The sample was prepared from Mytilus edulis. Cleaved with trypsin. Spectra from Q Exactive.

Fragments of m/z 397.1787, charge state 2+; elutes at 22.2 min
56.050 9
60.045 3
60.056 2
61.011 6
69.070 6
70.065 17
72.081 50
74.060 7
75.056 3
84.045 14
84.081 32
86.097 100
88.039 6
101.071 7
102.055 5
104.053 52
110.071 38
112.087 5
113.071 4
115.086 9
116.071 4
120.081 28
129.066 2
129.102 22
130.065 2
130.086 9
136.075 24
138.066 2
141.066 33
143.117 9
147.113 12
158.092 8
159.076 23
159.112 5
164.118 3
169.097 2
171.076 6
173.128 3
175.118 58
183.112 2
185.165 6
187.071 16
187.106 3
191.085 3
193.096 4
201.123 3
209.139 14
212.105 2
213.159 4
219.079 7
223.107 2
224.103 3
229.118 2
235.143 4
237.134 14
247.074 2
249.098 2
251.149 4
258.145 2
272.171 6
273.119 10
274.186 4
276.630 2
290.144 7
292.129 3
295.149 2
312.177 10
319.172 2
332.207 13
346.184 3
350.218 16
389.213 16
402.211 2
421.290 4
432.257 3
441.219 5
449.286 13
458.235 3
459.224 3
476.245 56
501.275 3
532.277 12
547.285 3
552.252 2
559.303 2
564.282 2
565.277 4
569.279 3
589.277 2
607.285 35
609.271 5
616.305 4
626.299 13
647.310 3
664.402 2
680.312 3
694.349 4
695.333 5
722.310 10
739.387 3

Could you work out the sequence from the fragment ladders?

Precursor at m/z 397.1787 and 2+, hence neutral mass 792.343 Da.

y series | from C-terminus | start H2O + H+ (19.018):
y1 175.118: +156.100 = R
y2 290.144: +115.026 = D
y3 389.213: +99.069 = V
y4 476.245: +87.032 = S
y5 607.285: +131.040 = M
y6 722.310: +115.025 = D
Gap between the last y ion and the whole peptide (MH+): 71.04 = A

Sequence matched: ADMSVDR (theoretical mass 792.344 Da).

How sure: 99%
Explained peaks: Imm-S at 60.045 | Imm-V at 72.081 | Imm-D at 88.039 | Imm-M at 104.053 | Imm-R-17 at 112.087 | y1-17 at 158.092 | a2 at 159.076 | y1 at 175.118 | b2 at 187.071 | y2-17 at 273.119 | y2 at 290.144 | y3 at 389.213 | y4-18 at 458.235 | y4 at 476.245 | y5-18 at 589.277 | y5 at 607.285 | y6 at 722.310
Probably mixed in: HVLVIGQEHR (3+, m/z 396.56): b2 at 237.134 | y2 at 312.177 | b3 at 350.218 | y3 at 441.219 | b4 at 449.286 | y4 at 569.279 | y5 at 626.299 | y6 at 739.387